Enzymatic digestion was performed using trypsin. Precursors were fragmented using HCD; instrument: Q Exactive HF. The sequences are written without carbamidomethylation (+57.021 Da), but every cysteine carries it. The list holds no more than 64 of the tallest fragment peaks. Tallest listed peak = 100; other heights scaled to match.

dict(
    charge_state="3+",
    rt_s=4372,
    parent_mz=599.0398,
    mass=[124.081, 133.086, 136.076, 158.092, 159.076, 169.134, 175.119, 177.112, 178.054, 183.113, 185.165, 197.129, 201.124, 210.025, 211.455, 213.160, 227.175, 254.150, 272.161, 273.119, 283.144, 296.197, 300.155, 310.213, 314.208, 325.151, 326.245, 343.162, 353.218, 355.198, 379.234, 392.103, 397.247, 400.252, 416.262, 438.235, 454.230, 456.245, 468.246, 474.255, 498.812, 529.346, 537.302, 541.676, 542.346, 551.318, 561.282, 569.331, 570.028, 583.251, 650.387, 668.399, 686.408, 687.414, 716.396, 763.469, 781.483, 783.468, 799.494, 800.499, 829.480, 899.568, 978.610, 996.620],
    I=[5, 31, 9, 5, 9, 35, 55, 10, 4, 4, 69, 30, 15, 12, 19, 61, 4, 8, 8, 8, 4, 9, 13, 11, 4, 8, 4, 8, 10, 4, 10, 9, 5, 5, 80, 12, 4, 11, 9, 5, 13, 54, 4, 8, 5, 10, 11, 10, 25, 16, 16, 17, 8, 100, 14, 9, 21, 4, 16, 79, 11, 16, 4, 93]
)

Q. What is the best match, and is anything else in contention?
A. LVLSATTLPVLSALGLAR
Chance of being right: 99%
Competing matches: n/a

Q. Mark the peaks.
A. 158.092 y1-17, 159.076 internal SA, 169.134 internal PV-28, 175.119 y1, 183.113 internal LS-18, 185.165 a2, 197.129 internal PV, 201.124 internal LS, 213.160 b2, 254.150 internal LSA-18, 272.161 internal LSA, 310.213 internal LPV, 326.245 b3, 397.247 internal PVLS, 416.262 y4, 498.812 y10^2+, 529.346 y5, 668.399 b7-18, 686.408 b7, 687.414 y7, 781.483 b8-18, 783.468 y8-17, 799.494 b8, 800.499 y8, 899.568 y9, 978.610 y10-18, 996.620 y10

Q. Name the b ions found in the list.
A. b2, b3, b7 and b8.